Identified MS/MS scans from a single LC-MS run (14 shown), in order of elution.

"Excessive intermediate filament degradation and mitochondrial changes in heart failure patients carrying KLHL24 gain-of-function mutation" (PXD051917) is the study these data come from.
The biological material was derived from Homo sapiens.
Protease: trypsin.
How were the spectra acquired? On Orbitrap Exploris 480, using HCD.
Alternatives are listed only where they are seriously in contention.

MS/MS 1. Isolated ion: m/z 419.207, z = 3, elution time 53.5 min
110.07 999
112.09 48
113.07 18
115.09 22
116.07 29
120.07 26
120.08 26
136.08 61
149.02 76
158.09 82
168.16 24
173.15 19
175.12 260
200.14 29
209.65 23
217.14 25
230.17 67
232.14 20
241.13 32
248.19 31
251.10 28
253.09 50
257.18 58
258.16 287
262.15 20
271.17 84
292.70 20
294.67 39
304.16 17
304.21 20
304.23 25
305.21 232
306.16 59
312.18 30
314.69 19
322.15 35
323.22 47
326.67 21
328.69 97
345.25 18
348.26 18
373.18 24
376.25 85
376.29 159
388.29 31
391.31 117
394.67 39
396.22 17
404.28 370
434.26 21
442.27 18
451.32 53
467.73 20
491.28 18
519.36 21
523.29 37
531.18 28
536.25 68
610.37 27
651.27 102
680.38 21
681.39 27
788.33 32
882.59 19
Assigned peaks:
110.07: imm H
404.28: b1
258.16: y2-CH4SO
175.12: y1
305.21: tag ion
376.29: a1
651.27: y5-CH4SO
328.69: b3^2
271.17: b2^2
158.09: y1-NH3
536.25: y4-CH4SO
136.08: imm Y
253.09: internal-HD
112.09: imm R-NH3
322.15: y2
788.33: y6-CH4SO
531.18: internal-HDYD
373.18: y3-CH4SO
467.73: b5^2
Interpretation: [+304.2071]-VHDYDM[+15.9949]R (prob. 0.95)
Calculated mass: 1254.5988 Da
Cleavages seen: 5 of 6
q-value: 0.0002
Source protein: YTH domain-containing protein 1 (YTHDC1, Q96MU7)

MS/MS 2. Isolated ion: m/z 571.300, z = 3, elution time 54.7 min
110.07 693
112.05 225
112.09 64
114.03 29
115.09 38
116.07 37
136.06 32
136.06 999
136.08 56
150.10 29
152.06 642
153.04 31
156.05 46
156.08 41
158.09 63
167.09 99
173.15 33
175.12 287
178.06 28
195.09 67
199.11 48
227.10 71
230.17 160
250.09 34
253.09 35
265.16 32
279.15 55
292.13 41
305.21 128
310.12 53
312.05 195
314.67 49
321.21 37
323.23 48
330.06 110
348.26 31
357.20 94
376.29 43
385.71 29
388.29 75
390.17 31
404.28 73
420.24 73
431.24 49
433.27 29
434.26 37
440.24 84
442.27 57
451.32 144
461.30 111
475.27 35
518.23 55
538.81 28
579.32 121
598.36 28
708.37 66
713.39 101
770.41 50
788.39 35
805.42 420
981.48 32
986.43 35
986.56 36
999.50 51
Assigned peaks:
110.07: imm H
805.42: y6
175.12: y1
305.21: tag ion
579.32: y4
461.30: b2
713.39: b4
357.20: b4^2
404.28: b1
708.37: y5
112.09: imm R-NH3
158.09: y1-NH3
136.08: imm Y
518.23: internal-PEYQ
310.12: internal-GHD
999.50: y8
770.41: b5
376.29: a1
788.39: y6-NH3
390.17: internal-PEY
385.71: b5^2
598.36: b3
Interpretation: [+304.2071]-VGHDGHPEYQIR (prob. 0.99)
Calculated mass: 1710.8763 Da
Cleavages seen: 9 of 11
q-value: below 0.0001
Source protein: Cullin-7 (CUL7, Q14999)

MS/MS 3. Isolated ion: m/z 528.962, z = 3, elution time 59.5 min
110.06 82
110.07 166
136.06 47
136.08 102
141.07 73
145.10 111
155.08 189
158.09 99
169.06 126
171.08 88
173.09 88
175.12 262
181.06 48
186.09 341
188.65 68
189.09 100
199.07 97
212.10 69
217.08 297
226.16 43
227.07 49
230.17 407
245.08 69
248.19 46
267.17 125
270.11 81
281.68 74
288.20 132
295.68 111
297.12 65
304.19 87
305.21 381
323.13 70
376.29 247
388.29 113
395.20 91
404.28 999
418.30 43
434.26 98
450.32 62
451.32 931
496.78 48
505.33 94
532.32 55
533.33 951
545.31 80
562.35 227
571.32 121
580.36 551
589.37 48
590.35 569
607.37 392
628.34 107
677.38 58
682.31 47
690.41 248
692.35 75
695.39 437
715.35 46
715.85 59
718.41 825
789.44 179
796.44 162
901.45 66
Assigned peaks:
404.28: b1
533.33: b2
451.32: y1
718.41: b4
590.35: b3
580.36: y2
695.39: y3
305.21: tag ion
186.09: internal-GQ
217.08: internal-TD
690.41: a4
376.29: a1
562.35: a3
155.08: internal-AT-H2O
789.44: b5
796.44: y4
145.10: internal-AT-CO
189.09: internal-TD-CO
158.09: internal-GQ-CO
199.07: internal-TD-H2O
505.33: a2
173.09: internal-AT
281.68: y2-H2O^2
245.08: internal-DE
677.38: y3-H2O
227.07: internal-DE-H2O
226.16: y1^2
Interpretation: [+304.2071]-VEGQATDEK[+304.2071] (prob. 0.99)
Calculated mass: 1583.8652 Da
Cleavages seen: 8 of 8
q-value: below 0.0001
Source protein: SWI/SNF complex subunit SMARCC2 (SMARCC2, Q8TAQ2)

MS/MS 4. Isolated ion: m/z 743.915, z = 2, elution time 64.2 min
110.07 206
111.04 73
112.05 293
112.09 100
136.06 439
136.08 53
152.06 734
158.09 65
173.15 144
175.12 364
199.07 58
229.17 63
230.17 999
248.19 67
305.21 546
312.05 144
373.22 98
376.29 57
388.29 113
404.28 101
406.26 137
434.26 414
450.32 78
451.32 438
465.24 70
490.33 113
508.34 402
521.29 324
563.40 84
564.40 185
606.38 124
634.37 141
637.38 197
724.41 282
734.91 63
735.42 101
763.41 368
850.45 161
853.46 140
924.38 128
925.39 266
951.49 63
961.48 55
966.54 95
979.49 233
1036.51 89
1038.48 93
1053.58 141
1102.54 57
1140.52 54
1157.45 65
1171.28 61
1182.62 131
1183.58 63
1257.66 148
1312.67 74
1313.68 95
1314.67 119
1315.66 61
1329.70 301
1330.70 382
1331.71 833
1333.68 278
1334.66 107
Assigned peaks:
305.21: tag ion
451.32: y1
434.26: b1
508.34: y2
763.41: b4
521.29: b2
724.41: y4
979.49: b6
637.38: y3
850.45: b5
1053.58: y7
634.37: b3
853.46: y5
406.26: a1
606.38: a3
490.33: y2-H2O
735.42: a4
966.54: y6
1036.51: b7
734.91: prec-H2O^2
951.49: a6
961.48: b6-H2O
Interpretation: [+304.2071]-ESLESEGK[+304.2071] (prob. 0.99)
Calculated mass: 1485.8172 Da
Cleavages seen: 7 of 7
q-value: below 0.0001
Source protein: Arginyl-tRNA--protein transferase 1 (ATE1, O95260)

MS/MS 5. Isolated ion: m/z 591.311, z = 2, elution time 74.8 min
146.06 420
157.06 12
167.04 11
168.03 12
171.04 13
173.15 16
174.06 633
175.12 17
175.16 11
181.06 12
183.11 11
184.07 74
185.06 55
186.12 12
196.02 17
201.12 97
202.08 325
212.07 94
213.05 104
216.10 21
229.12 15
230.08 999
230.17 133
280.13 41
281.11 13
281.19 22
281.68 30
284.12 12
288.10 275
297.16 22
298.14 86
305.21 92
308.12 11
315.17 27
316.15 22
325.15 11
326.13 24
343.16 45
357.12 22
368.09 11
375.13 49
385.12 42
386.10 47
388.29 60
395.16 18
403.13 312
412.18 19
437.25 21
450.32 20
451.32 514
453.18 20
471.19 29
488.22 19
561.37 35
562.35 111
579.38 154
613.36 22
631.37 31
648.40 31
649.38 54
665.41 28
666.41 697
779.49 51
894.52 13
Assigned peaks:
230.08: internal-ND
666.41: y3
174.06: b1
451.32: y1
146.06: a1
202.08: internal-ND-CO
403.13: b3
288.10: b2
579.38: y2
562.35: y2-NH3
201.12: internal-IS
305.21: tag ion
298.14: internal-DIS-H2O
649.38: y3-NH3
779.49: y4
375.13: a3
386.10: b3-NH3
343.16: internal-NDI
385.12: b3-H2O
561.37: y2-H2O
648.40: y3-H2O
316.15: internal-DIS
216.10: internal-SQ
229.12: internal-DI
894.52: y5
183.11: internal-IS-H2O
Interpretation: [+42.0106]-MNDISQK[+304.2071] (prob. 0.99)
Calculated mass: 1180.6083 Da
Cleavages seen: 6 of 6
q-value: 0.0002
Source protein: Nexilin (NEXN, Q0ZGT2)

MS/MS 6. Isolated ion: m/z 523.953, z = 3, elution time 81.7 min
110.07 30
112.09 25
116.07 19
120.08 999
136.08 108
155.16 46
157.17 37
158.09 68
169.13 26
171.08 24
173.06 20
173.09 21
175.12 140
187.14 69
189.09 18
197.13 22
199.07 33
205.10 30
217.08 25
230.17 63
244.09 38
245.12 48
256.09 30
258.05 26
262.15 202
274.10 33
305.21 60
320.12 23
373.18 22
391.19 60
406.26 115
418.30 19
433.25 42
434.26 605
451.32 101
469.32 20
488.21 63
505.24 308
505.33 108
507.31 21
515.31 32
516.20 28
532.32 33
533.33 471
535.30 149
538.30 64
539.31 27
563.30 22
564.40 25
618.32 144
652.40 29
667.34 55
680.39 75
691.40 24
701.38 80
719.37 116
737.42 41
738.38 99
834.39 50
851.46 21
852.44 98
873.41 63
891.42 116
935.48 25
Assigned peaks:
535.30: b2
175.12: y1
406.26: b1
136.08: imm Y
738.38: y6
701.38: b4-H2O
158.09: y1-NH3
538.30: y4
305.21: tag ion
667.34: y5
112.09: imm R-NH3
507.31: a2
851.46: y7
Interpretation: [+304.2071]-TEPSIAEYTVR (prob. 0.99)
Calculated mass: 1568.8371 Da
Cleavages seen: 7 of 10
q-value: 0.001
Source protein: DnaJ homolog subfamily C member 3 (DNAJC3, Q13217)
Another precursor seems to contribute: [+304.2071]-EVFGDTLNESR (3+), giving y2 262.15, y3 391.19, y4 505.24, b2 533.33, y5 618.32, b3 680.39, y6 719.37, b4 737.42, y7 834.39, b5 852.44, y8 891.42

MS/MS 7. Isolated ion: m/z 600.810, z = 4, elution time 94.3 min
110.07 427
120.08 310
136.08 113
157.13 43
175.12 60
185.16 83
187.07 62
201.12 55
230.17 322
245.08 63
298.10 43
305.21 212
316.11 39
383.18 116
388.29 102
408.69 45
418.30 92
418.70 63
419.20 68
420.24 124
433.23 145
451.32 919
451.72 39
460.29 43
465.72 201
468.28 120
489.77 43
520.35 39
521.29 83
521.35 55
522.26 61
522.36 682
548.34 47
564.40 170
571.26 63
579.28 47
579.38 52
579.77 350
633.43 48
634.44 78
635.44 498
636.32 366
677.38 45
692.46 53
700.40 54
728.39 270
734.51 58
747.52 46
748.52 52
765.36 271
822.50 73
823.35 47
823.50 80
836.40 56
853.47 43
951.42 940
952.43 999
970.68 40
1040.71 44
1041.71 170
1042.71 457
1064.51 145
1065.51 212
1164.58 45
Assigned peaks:
451.32: y1
110.07: imm H
636.32: b9^2
579.77: b8^2
120.08: imm F
305.21: tag ion
465.72: b6^2
564.40: y2
571.26: b8-NH3^2
522.26: b7^2
408.69: b5^2
Interpretation: [+304.2071]-SHDDGNIDLESDSFLK[+304.2071] (prob. 0.90)
Calculated mass: 2399.2102 Da
Cleavages seen: 7 of 15
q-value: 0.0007
Source protein: Protein SON (SON, P18583)
Another precursor seems to contribute: [+304.2071]-DTDEADLVLAK[+304.2071] (3+), giving b2 521.29, y2 522.36, y3 635.44, y4 734.51, b4 765.36, b5 836.40, b6 951.42, b7 1064.51

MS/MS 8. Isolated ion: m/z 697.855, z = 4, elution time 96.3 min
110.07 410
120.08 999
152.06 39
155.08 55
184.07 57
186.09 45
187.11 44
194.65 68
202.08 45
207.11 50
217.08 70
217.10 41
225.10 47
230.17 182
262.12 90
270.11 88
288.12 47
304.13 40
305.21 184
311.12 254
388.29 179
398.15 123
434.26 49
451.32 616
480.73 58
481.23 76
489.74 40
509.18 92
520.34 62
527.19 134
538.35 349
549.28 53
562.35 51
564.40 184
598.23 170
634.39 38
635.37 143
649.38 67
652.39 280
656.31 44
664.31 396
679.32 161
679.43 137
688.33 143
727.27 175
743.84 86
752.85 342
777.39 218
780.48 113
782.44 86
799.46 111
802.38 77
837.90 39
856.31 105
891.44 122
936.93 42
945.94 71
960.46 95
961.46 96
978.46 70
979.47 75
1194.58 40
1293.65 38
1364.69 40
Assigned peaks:
120.08: imm F
451.32: y1
110.07: imm H
538.35: y2
752.85: b10^2
652.39: y3
311.12: b2
305.21: tag ion
727.27: b6
598.23: b5
679.32: b9-H2O^2
635.37: y3-NH3
688.33: b9^2
527.19: b4
398.15: b3
799.46: y4
856.31: b7
509.18: b4-H2O
262.12: internal-FN
270.11: internal-SEA-H2O
743.84: b10-H2O^2
782.44: y4-NH3
802.38: b11^2
945.94: b14^2
217.08: internal-SE
649.38: internal-ESK[+304.2071]
520.34: y2-H2O
184.07: internal-NS-H2O
562.35: internal-K[+304.2071]E
225.10: internal-HS
288.12: internal-SEA
202.08: internal-NS
936.93: b14-H2O^2
837.90: b12^2
634.39: y3-H2O
Interpretation: [+42.0106]-MHSEAEESK[+304.2071]EVATDVFNSK[+304.2071] (prob. 0.99)
Calculated mass: 2787.3882 Da
Cleavages seen: 15 of 18
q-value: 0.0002
Source protein: Tumor necrosis factor alpha-induced protein 8 (TNFAIP8, O95379)
Another precursor seems to contribute: [+304.2071]-EDDLNSFNATDLK[+304.2071] (3+), giving b2 549.28, y2 564.40, b3 664.31, y3 679.43, b4 777.39, y4 780.48, b5 891.44

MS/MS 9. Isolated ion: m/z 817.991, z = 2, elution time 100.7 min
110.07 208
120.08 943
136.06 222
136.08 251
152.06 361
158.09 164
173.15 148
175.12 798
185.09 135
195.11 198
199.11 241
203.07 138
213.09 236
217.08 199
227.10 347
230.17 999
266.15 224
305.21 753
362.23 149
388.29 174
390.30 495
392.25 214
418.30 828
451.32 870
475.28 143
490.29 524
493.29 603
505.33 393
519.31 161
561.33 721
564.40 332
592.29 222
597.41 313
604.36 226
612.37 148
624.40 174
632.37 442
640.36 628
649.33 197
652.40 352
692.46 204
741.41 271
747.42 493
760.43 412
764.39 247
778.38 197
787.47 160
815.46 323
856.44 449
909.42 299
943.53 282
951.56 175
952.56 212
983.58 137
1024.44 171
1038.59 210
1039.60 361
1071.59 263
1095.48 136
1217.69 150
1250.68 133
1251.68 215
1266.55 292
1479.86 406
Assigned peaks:
120.08: imm F
451.32: y1
418.30: b1
305.21: tag ion
390.30: a1
505.33: b2
652.40: b3
564.40: y2
815.46: b4
943.53: b5
136.08: imm Y
692.46: y3
624.40: a3
787.47: a4
1217.69: y7
983.58: y5
Interpretation: [+304.2071]-ISFYQQIK[+304.2071] (prob. 0.99)
Calculated mass: 1633.9689 Da
Cleavages seen: 7 of 7
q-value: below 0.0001
Source protein: Nesprin-2 (SYNE2, Q8WXH0)
Another precursor seems to contribute: [+304.2071]-GQAAQPEPSTGFTATPPAPDSPQEPLVLR (4+), giving y1 175.12, b2 490.29, b3 561.33, y5 597.41, b4 632.37, b5 760.43, y8 951.56, y9 1038.59, y11 1250.68

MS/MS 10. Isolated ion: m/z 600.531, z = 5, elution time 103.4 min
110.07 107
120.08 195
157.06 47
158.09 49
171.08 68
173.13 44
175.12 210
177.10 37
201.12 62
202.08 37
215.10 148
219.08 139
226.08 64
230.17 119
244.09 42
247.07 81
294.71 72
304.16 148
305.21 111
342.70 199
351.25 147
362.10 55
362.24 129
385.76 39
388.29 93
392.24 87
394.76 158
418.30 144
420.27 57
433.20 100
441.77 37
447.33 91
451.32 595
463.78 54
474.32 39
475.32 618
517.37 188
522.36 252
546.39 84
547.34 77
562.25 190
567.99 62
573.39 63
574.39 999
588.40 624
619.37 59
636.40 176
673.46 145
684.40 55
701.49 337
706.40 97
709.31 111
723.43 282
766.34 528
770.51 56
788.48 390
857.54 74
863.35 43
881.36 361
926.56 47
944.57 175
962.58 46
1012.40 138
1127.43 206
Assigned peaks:
451.32: y1
342.70: b3^2
418.30: b1
305.21: tag ion
110.07: imm H
392.24: b4^2
547.34: b2
567.99: b9^3
684.40: b3
441.77: b5^2
Interpretation: [+304.2071]-LEHVVEEEK[+304.2071]VDISEDGMK[+304.2071] (prob. 0.90)
Calculated mass: 2997.6150 Da
Cleavages seen: 7 of 17
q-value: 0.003
Source protein: Replication factor C subunit 5 (RFC5, P40937)
Another precursor seems to contribute: [+304.2071]-GLVVDMDGFEEER (3+), giving y1 175.12, y2 304.16, y3 433.20, b2 475.32, y4 562.25, b3 574.39, b4 673.46, y5 709.31, y6 766.34, b5 788.48, y7 881.36, y8 1012.40, y9 1127.43

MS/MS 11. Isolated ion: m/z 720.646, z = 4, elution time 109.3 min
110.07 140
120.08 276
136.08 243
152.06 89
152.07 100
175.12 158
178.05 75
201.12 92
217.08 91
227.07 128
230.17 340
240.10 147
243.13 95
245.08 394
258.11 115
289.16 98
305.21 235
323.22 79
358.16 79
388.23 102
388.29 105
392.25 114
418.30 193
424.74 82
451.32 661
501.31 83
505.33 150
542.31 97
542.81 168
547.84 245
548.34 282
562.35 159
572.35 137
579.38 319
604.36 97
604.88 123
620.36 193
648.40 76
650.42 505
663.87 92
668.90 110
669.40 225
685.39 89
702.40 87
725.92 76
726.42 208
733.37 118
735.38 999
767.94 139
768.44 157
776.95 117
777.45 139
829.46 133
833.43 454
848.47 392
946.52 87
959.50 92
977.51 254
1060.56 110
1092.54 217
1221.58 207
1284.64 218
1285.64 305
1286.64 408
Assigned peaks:
548.34: b4^2 13C
547.84: b4^2
305.21: tag ion
175.12: y1
572.35: y5
668.90: b6^2
388.23: y3
289.16: y2
501.31: y4
725.92: b7^2
Interpretation: [+304.2071]-EK[+304.2071]IDLENTLEQEQEALVNR (prob. 0.90)
Calculated mass: 2878.5533 Da
Cleavages seen: 8 of 18
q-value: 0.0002
Source protein: Coiled-coil domain-containing protein 6 (CCDC6, Q16204)

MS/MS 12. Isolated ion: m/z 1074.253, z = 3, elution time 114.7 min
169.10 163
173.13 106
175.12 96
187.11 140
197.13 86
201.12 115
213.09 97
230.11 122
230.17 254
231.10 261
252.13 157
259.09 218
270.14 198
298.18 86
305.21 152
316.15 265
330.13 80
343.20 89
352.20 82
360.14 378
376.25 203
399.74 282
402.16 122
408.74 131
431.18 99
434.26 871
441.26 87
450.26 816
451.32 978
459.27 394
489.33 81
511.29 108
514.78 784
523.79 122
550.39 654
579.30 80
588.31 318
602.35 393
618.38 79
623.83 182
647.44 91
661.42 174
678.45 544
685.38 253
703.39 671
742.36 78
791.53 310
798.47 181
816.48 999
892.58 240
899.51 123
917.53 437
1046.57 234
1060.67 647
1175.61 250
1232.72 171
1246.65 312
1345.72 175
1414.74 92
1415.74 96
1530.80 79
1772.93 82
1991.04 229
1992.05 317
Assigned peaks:
816.48: b5
451.32: y1
434.26: b1
703.39: b4
550.39: y2
1060.67: y7
678.45: y3
917.53: b6
602.35: b3
360.14: internal-TEE
1246.65: b9
791.53: y4
316.15: internal-SID
231.10: internal-TE
685.38: b4-H2O
1175.61: b8
892.58: y5
1046.57: b7
259.09: internal-EE
270.14: internal-PAT
798.47: b5-H2O
1345.72: b10
661.42: y3-NH3
1232.72: y9
169.10: internal-PA
252.13: internal-PAT-H2O
305.21: tag ion
187.11: internal-VS
899.51: b6-H2O
230.11: internal-TQ
402.16: internal-TQGD
201.12: internal-SI
511.29: internal-PATLQ
173.13: internal-SI-CO
431.18: internal-TEEA
213.09: internal-DP
1415.74: b11-H2O 13C
1414.74: b11-H2O
343.20: internal-TLQ
330.13: internal-EEA
Interpretation: [+304.2071]-EPATITEEAVSIDVTQGDPATLQVK[+304.2071] (prob. 0.99)
Calculated mass: 3219.7371 Da
Cleavages seen: 16 of 24
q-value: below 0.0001
Source protein: Titin (TTN, Q8WZ42)

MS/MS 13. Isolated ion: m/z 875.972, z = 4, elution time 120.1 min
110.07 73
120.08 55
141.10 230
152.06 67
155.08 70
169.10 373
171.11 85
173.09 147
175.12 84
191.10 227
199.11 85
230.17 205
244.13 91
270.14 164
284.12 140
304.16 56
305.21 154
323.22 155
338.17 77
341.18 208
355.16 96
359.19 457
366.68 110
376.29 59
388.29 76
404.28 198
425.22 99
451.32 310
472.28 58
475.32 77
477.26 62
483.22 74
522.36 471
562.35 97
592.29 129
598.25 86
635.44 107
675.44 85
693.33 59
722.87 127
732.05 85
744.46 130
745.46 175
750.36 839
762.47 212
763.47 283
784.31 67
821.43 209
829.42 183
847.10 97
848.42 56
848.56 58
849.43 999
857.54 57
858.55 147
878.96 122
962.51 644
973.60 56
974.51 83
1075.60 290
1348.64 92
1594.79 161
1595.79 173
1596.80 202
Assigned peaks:
849.43: b6
750.36: b5
962.51: b7
359.19: y4
1075.60: b8
191.10: y2
821.43: a6
341.18: y4-H2O
270.14: internal-PAT
305.21: tag ion
173.09: y2-H2O
284.12: internal-PGE
592.29: b3
355.16: internal-PGEA
244.13: y3-H2O
598.25: internal-PGEAQD
483.22: internal-PGEAQ
477.26: b2
693.33: b4
472.28: y5
Interpretation: [+304.2071]-GDDTGVLLPTPGEAQDADLK[+304.2071]DVNVIPATA (prob. 0.90)
Calculated mass: 3499.8543 Da
Cleavages seen: 10 of 28
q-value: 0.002
Source protein: IgG receptor FcRn large subunit p51 (FCGRT, P55899)

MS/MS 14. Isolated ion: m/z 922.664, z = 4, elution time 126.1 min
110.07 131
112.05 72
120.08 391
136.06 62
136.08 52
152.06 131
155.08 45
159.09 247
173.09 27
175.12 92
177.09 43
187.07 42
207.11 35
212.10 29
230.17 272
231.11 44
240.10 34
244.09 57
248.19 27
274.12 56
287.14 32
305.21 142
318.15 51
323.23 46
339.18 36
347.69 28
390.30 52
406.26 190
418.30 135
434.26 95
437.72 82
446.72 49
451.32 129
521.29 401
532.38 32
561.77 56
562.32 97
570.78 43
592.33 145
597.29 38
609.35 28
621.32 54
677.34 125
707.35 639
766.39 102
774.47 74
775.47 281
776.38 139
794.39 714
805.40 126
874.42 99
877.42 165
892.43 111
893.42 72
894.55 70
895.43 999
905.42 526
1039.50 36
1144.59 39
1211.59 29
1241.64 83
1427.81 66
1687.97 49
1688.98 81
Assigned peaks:
120.08: imm F
159.09: imm W
406.26: a1
305.21: tag ion
110.07: imm H
805.40: b4
677.34: b3
892.43: b5
874.42: b5-H2O
562.32: b2
434.26: b1
177.09: y2
1039.50: b6
287.14: y3-H2O
1211.59: b8
Interpretation: [+304.2071]-EQDQSFTALDWSWLQTEEEEHSC[+57.0215]LEQAS (prob. 0.90)
Calculated mass: 3686.6280 Da
Cleavages seen: 8 of 27
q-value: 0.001
Source protein: Inhibitor of nuclear factor kappa-B kinase subunit beta (IKBKB, O14920)